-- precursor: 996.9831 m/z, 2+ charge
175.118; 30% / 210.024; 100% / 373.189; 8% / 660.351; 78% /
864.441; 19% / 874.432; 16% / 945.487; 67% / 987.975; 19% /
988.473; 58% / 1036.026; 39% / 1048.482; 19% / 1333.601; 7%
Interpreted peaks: 175.118 = y1 +R, 660.351 = y6, 945.487 = y9 +VAD, 373.189 = b3 +MIQ, 1048.482 = b9, 1333.601 = b12 +VAD, 987.975 = precursor-H2O(2+), 988.473 = precursor-NH3(2+)
Proposed sequence: MIQTQSMLDVADNSGARR 60%
Neutral mass: 1991.952 Da

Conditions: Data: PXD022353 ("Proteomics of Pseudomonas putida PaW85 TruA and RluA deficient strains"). Organism(s): Pseudomonas putida KT2440. Conditions of this sample: strain: PaW85 (KT2440 isogenic); material: whole cells; genotype: rluA deletion; medium: M9 glucose + casamino acids; time: mid-log phase. The protein sample was treated with trypsin for digestion. The peptides were measured on LTQ Orbitrap XL.